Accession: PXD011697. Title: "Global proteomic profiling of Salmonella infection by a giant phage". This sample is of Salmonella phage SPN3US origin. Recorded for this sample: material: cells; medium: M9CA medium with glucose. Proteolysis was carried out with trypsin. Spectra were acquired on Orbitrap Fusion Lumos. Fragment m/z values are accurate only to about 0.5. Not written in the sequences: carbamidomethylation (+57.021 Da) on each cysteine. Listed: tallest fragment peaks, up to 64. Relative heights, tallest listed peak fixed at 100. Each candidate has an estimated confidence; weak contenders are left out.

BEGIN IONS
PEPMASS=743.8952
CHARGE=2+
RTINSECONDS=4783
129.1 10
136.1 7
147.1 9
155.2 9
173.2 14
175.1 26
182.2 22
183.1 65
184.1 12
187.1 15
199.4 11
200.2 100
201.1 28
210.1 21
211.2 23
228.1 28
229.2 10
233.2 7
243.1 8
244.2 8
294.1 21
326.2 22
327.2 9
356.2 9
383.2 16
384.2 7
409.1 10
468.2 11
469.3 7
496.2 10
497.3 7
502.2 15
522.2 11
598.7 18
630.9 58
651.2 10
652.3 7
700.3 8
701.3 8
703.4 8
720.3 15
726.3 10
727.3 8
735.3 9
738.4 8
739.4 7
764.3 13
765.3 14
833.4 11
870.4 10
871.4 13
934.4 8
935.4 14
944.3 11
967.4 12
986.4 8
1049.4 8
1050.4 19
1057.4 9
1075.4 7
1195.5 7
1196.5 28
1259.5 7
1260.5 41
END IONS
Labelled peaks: 129.1 y1-H2O; 147.1 y1; 200.2 a2; 210.1 b2-H2O; 211.2 b2-NH3; 228.1 b2; 294.1 y2; 409.1 y3; 522.2 y4; 651.2 y5; 764.3 y6; 934.4 y8; 1049.4 y9; 1259.5 y11
Leading candidate: QVPLDGILELDM(ox)K 0.98
Modifications: oxidation on M12; Formula: C65H111N15O22S; Calculated mass: 1485.7749 Da; Mass error: +0.6 ppm; Intensity explained: 28%; Bond coverage: 9 of 12; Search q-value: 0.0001; Organism: Salmonella phage; Precursor neutral mass: 1485.776 Da; Stretches of unproven order: Q1-V2, P3-L4, G6-I7